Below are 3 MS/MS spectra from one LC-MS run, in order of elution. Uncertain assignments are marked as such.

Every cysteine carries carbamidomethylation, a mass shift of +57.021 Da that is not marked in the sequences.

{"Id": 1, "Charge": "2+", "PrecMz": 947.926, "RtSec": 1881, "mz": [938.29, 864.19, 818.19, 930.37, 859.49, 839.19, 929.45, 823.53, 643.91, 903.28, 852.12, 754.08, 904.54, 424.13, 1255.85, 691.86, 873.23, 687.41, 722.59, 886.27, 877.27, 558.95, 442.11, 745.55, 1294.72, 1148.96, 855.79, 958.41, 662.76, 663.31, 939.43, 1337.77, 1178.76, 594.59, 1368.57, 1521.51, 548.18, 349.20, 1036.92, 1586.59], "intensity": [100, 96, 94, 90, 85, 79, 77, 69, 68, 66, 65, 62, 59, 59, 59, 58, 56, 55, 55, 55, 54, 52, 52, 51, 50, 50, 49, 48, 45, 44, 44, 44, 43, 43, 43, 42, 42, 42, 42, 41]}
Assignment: not identified
Measured neutral mass: 1893.837 Da

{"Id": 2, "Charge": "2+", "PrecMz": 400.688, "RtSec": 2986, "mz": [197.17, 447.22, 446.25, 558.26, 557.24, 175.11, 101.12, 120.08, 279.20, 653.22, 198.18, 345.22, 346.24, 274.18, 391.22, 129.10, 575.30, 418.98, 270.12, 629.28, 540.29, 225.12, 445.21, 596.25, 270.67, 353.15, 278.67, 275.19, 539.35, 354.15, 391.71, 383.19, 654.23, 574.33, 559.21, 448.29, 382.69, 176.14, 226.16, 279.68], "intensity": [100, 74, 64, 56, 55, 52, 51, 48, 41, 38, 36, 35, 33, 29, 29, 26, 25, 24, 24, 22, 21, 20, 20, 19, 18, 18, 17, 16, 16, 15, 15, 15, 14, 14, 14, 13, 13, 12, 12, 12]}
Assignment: unknown
Measured neutral mass: 799.361 Da

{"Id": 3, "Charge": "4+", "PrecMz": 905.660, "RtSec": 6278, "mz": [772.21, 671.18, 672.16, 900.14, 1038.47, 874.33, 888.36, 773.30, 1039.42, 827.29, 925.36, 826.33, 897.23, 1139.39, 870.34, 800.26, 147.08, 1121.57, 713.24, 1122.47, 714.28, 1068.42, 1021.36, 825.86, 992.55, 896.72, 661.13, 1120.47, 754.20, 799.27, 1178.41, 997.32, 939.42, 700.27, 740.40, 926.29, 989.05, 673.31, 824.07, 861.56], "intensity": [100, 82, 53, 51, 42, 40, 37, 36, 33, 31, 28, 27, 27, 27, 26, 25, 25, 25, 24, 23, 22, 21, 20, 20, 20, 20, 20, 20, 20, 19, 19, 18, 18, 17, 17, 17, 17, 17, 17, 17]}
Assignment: unidentified
Measured neutral mass: 3618.611 Da

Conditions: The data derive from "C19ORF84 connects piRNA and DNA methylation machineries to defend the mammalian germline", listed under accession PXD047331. The sample is from Mus musculus. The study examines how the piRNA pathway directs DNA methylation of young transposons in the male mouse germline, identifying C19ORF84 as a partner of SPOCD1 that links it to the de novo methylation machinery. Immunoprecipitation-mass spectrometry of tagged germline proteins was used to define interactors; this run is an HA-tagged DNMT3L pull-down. Enzyme: trypsin. The fragmentation method was HCD, and the measurements were made on Orbitrap Fusion Lumos. Low-resolution MS/MS; allow 0.5 m/z on fragment masses.